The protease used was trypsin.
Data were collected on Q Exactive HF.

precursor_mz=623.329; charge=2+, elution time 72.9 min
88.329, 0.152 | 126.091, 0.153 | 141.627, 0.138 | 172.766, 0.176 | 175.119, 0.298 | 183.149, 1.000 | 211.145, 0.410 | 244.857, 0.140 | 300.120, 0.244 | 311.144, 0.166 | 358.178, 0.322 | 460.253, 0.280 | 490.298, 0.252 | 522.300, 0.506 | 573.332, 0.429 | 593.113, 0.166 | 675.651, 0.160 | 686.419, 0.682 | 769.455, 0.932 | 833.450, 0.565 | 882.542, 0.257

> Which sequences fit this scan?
{"SDPIM[Oxidation]LLK[Acetyl]DR": "high, 99%"}

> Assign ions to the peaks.
175.119 (y1), 460.253 (y3), 573.332 (y4), 686.419 (y5), 833.450 (y6), 522.300 (y8++), 300.120 (b3), 769.455 (y6-CH4SO), 882.542 (y7-CH4SO), 490.298 (y8-CH4SO++), 183.149 (int. PI-CO), 211.145 (int. PI), 358.178 (int. PIM[Oxidation]), 126.091 (Imm-K(ac)-NH3)

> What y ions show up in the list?
y1, y3, y4, y5, y6 and y8.

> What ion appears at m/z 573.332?
m/z 573.332 represents y4, namely the last 4 residues (LKDR), charge 1+.

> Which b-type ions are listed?
b3.